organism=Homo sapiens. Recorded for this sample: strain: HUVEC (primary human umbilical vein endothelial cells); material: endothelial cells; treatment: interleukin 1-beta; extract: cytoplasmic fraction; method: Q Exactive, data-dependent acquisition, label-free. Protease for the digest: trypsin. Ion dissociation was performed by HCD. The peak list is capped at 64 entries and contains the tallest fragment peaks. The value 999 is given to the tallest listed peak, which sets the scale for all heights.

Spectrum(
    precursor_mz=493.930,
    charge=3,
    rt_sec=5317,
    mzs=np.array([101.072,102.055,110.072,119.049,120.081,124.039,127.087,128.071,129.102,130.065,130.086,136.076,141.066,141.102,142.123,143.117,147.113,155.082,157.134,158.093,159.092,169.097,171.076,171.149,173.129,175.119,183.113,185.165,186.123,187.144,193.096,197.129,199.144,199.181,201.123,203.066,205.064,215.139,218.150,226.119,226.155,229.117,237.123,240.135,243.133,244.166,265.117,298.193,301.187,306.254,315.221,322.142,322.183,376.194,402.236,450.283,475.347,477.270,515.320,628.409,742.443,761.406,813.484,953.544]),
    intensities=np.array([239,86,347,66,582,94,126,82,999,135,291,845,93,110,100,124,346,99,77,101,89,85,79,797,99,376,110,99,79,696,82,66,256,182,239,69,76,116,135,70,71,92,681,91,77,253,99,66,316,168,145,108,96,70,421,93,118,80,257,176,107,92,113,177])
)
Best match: VVTYGM(+15.99)ANLLTGPK (high, 90%)
Modified residues: oxidation on M6
Monoisotopic mass: 1478.7803 Da
Matched intensity: 44%
Bonds covered: 9 of 13
Protein's organism: Homo sapiens
Measured neutral mass: 1478.768 Da
Order not shown by the fragments: T3-M6
Matched peaks: 129.102 is y(1)-H2O; 130.086 is y(1)-NH3; 136.076 is imm. Y; 147.113 is y(1); 171.149 is a(2); 199.144 is b(2); 226.155 is y(2)-H2O; 244.166 is y(2); 301.187 is y(3); 322.142 is internal TYG; 402.236 is y(4); 515.320 is y(5); 628.409 is y(6); 742.443 is y(7); 813.484 is y(8); 953.544 is y(10)-CH4SO